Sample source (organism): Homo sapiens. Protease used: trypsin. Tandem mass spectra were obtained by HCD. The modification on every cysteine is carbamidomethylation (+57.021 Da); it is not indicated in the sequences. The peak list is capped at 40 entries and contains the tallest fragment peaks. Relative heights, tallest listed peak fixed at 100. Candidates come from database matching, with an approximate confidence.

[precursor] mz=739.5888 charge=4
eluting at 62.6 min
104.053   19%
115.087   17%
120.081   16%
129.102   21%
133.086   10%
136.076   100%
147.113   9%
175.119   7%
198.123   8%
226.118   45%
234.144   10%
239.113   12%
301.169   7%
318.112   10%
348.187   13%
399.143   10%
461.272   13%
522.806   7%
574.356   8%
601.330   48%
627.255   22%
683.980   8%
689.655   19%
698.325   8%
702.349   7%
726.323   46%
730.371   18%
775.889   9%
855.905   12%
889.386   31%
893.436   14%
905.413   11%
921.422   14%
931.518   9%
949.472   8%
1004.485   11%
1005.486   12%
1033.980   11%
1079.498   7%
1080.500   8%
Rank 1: THCIDVYPQMCFDEDINDKILNSK
How sure: confident, 99%
Molecular formula: C126H195N33O43S3
Mass error: +0.4 ppm
Protein match: Septin-12 (SEPTIN12, Q8IYM1)
Protein positions: 217-240
Species: Homo sapiens
Peak annotations: 104.053 (imm(M)); 120.081 (imm(F)); 129.102 (y1-H2O); 136.076 (imm(Y)); 147.113 (y1); 198.123 (internal PQ-CO); 226.118 (internal PQ); 234.144 (y2); 239.113 (b2); 348.187 (y3); 399.143 (b3); 461.272 (y4); 522.806 (y9^2); 574.356 (y5); 627.255 (b5); 689.655 (y17^3); 698.325 (a6); 702.349 (y12^2); 726.323 (b6); 775.889 (y13^2); 855.905 (y14^2); 889.386 (b7); 921.422 (y15^2); 931.518 (y8); 1033.980 (y17^2)